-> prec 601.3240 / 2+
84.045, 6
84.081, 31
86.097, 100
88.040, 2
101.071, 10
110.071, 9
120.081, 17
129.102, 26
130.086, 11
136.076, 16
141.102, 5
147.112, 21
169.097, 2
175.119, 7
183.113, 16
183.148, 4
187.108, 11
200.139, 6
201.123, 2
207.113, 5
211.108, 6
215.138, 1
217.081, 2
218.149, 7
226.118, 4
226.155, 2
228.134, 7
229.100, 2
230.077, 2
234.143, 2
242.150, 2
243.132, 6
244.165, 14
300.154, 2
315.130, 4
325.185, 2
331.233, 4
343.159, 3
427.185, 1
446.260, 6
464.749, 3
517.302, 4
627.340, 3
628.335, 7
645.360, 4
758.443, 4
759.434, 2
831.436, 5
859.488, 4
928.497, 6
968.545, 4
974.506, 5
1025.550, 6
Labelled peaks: 147.112: y1 | 218.149: y2 | 331.233: y3 | 446.260: y4 | 517.302: y5 | 645.360: y6 | 758.443: y7 | 859.488: y8 | 974.506: y9 | 228.134: b2 | 343.159: b3 | 129.102: y1-H2O | 130.086: y1-NH3 | 201.123: y2-NH3 | 627.340: y6-H2O | 628.335: y6-NH3 | 211.108: b2-NH3 | 427.185: b4-NH3 | 200.139: a2 | 215.138: int TL | 217.081: int DT | 230.077: int ND | 242.150: int LQ | 300.154: int ADL | 315.130: int QAD | 84.045: immonium Q-NH3 | 84.081: immonium K-NH3 | 86.097: immonium L/I | 88.040: immonium D | 101.071: immonium Q
Leading candidate: LNDTLQADLAK
Confidence: 0.99
PTMs: none | Elemental formula: C51H88N14O19 | Share of listed intensity explained: 66%

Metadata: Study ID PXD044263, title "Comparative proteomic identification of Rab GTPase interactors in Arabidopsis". The material is from Arabidopsis thaliana. The sample: strain: Col-0; material: roots; treatment: naphthyl acetic acid; dose: 5 µM; time: 3 days after treatment (17 days growth); medium: 0.3x Murashige and Skoog, 1% sucrose, liquid; extract: anti-GFP co-immunoprecipitation of crosslinked microsomes. Protease: trypsin. MS instrument: Q Exactive.